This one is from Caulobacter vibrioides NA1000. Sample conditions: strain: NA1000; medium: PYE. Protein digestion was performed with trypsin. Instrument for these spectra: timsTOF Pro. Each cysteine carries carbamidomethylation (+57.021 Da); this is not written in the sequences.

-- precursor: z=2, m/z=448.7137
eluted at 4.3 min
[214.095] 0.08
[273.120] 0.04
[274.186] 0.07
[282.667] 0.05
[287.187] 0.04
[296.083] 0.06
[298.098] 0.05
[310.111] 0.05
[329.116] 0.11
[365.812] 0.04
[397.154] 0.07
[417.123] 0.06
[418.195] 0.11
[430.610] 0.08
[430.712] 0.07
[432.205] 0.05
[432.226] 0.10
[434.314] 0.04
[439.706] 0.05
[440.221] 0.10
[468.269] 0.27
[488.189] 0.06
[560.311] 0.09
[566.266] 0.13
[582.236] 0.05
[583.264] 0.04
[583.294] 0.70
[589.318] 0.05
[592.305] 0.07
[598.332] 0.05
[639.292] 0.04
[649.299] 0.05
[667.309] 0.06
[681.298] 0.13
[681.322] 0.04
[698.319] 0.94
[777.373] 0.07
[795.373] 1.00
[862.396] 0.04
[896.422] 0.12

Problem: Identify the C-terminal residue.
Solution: That is arginine (R).

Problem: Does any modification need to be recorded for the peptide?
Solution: No reportable modification.

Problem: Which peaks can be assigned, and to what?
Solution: {"795.37": "y7", "698.32": "y6", "583.29": "y5", "468.27": "y4", "566.27": "y5-NH3", "681.30": "y6-NH3", "896.42": "parent", "274.19": "y2", "777.37": "y7-H2O", "439.71": "parent-H2O^2", "310.11": "internal DGH"}

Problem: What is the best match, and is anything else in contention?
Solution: TPDDGHVR
Match confidence: 99%

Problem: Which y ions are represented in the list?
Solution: y2, y4, y5, y6 and y7.

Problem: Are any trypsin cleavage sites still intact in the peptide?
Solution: None were missed.